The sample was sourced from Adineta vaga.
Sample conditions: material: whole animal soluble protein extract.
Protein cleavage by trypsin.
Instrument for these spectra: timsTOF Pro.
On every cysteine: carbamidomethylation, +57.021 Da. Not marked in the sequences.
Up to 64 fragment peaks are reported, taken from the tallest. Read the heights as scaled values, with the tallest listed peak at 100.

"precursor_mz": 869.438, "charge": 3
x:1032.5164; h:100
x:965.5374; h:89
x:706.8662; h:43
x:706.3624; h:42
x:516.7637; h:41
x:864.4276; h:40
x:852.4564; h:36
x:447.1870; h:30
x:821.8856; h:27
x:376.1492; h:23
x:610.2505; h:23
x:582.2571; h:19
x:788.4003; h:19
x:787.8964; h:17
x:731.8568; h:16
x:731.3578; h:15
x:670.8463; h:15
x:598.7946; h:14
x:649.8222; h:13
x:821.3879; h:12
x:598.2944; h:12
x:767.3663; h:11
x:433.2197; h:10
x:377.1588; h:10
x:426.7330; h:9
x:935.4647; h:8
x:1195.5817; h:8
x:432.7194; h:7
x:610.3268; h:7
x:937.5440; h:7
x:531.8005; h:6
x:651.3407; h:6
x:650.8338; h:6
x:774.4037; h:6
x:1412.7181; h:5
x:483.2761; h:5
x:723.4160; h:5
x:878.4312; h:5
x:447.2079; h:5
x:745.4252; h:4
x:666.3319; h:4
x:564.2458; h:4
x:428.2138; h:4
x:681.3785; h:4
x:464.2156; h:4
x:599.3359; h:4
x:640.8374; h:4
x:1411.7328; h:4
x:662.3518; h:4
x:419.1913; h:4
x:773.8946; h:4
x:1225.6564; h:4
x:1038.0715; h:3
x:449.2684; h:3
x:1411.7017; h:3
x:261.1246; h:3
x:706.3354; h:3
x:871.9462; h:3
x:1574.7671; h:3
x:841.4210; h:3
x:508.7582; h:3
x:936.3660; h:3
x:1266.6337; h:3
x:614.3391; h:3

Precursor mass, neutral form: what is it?
The neutral mass is 2605.292 Da, from (m/z − 1.00728) × 3.

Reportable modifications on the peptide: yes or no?
None.

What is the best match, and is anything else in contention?
#1 AGRPLDLEIPYDAYPAPTMTWTK	firm, 99%

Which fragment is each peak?
261.1246 internal-PY | 376.1492 internal-PYD | 426.7330 b8(2+) | 432.7194 y7(2+) | 447.1870 internal-PYDA | 483.2761 b9(2+) | 516.7637 y9(2+) | 531.8005 b10(2+) | 598.2944 y10(2+) | 598.7946 y10(2+) 13C | 610.2505 internal-PYDAY | 610.3268 b6 | 666.3319 y5 | 670.8463 b12(2+) | 681.3785 internal-PLDLEI | 706.3624 b13(2+) | 706.8662 b13(2+) 13C | 723.4160 b7 | 767.3663 y6 | 787.8964 b14(2+) | 788.4003 b14(2+) 13C | 821.3879 y14(2+) | 852.4564 b8 | 864.4276 y7 | 871.9462 b16(2+) | 935.4647 y8 | 937.5440 a9 | 965.5374 b9 | 1032.5164 y9 | 1195.5817 y10 | 1225.6564 b11 | 1266.6337 y11 | 1411.7328 b13 | 1574.7671 b14

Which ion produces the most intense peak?
The ion observed at m/z 1032.5164 is y9. It represents the last 9 residues (PAPTMTWTK), charge 1+.

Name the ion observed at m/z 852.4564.
The m/z 852.4564 peak is b8, meaning the first 8 residues (AGRPLDLE), charge 1+.

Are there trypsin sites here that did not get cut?
There are none.